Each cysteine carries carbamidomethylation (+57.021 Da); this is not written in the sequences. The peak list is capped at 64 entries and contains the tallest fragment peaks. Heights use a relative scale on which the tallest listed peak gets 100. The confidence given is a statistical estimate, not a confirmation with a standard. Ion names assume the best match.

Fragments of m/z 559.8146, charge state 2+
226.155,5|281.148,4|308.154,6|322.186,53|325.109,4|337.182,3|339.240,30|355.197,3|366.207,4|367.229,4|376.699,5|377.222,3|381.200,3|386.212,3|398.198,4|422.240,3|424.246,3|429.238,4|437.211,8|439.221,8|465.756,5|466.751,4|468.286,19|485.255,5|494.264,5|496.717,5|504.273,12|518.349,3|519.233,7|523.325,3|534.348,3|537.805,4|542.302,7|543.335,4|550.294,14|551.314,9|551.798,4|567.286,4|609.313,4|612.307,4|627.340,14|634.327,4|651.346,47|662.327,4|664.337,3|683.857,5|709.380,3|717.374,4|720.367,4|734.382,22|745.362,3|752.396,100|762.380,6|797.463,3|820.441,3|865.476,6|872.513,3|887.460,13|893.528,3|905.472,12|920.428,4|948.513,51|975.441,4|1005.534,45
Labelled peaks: 226.16: a3, 322.19: y2, 339.24: a4, 355.20: GT[-18.0106]IT internal, 367.23: b4, 376.70: y6^2+, 437.21: y3, 465.76: y8-H2O^2+, 468.29: b5, 494.26: y9-H2O^2+, 550.29: y4, 551.31: b6-H2O, 634.33: y5-NH3, 651.35: y5, 734.38: y6-H2O, 752.40: y6, 865.48: y7, 948.51: y8, 1005.53: y9
Leading candidate: IGT[-18.0106]ITTIDFR (confidence 70%); or IGT[-18.0106]ITTLDFR (confidence 20%)
Measured neutral mass: 1117.615 Da

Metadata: The sample comes from Flavobacterium johnsoniae. Sample details: medium: CYE medium. Cleaved with trypsin. What were the spectra measured on? timsTOF Pro.